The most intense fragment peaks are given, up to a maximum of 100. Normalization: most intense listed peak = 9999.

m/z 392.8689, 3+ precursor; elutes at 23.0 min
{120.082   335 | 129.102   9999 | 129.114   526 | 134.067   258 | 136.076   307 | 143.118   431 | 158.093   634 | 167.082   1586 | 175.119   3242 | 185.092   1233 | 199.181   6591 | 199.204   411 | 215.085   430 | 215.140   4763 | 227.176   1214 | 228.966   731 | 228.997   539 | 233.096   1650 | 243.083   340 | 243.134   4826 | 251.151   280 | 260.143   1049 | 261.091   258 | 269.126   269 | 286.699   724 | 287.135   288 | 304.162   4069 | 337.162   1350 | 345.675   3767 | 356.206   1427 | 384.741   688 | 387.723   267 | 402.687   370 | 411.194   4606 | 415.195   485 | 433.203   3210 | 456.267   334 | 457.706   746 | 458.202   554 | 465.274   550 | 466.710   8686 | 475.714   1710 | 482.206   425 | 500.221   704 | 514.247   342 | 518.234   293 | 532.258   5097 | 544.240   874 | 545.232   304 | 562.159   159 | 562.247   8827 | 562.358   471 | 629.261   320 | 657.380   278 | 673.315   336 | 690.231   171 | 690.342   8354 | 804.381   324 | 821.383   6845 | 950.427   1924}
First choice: ILEMKEEER
P(correct): 0.99
Close rivals: none found
Mods: none
Matched intensity: 76%
Bonds covered: 8 of 8
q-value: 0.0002
Precursor neutral mass: 1175.585 Da
Residues the ladder does not order: none
Assignments: y(4) (562.247), y(7)-H2O++ (466.710), y(5) (690.342), y(6) (821.383), a(2) (199.181), y(8)++ (532.258), internal-LE (243.134), internal-LE-CO (215.140), y(6)++ (411.194), y(2) (304.162), y(5)++ (345.675), y(1) (175.119), y(3) (433.203), y(7) (950.427), y(7)++ (475.714), internal-EM-CO (233.096), y(5)-NH3++ (337.162), b(2) (227.176), internal-MK (260.143), y(4)-H2O (544.240), y(1)-NH3 (158.093), immonium R (129.114), y(3)-H2O (415.195), y(5)-NH3 (673.315), y(2)-NH3 (287.135), internal-EM (261.091)

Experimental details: Recorded for this sample: organism: Metallosphaera javensis; material: whole cells; treatment: none (host monoculture). Cleaved with trypsin. Instrument used: Orbitrap Exploris 480. Fragmentation used: HCD.